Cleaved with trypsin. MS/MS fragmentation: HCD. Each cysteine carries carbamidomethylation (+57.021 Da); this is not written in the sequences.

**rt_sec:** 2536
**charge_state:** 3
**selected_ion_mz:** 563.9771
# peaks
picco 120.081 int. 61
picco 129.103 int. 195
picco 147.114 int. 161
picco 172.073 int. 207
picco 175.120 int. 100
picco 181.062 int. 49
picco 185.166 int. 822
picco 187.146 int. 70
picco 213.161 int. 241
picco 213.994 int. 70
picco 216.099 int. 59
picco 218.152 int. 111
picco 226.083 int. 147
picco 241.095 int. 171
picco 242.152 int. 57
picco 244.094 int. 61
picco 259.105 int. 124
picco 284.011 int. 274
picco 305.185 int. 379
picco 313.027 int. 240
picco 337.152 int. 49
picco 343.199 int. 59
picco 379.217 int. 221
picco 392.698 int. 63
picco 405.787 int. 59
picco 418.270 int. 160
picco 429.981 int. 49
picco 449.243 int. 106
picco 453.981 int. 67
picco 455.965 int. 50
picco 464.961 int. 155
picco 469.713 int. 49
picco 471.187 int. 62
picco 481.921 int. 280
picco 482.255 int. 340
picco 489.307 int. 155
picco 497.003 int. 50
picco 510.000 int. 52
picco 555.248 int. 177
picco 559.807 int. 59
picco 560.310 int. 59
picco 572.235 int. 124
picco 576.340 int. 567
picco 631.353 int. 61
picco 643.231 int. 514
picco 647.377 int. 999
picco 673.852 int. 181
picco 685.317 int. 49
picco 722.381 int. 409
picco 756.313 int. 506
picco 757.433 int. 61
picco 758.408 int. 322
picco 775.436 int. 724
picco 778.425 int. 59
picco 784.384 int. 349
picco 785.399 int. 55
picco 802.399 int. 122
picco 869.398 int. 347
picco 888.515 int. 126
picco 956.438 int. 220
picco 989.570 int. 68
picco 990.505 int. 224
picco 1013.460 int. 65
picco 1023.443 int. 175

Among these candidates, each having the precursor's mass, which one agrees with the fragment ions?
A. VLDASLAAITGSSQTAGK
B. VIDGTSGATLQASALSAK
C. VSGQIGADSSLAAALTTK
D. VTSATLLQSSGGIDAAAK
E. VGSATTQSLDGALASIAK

Which one? B, VIDGTSGATLQASALSAK. Matched ions (b and y): 2 for A, 12 for B, 1 for C, 2 for D and 4 for E.

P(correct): 99%
Labelled peaks:
* 647.377 = y7
* 185.166 = a2
* 775.436 = y8
* 576.340 = y6
* 305.185 = y3
* 784.384 = b9-H2O
* 758.408 = y8-NH3
* 213.161 = b2
* 379.217 = y8-H2O 2+
* 129.103 = y1-H2O
* 147.114 = y1
* 418.270 = y4
* 489.307 = y5
* 888.515 = y9
* 802.399 = b9
* 218.152 = y2
* 989.570 = y10
* 757.433 = y8-H2O
* 216.099 = int. SGA
* 343.199 = int. TLQ
* 242.152 = int. LQ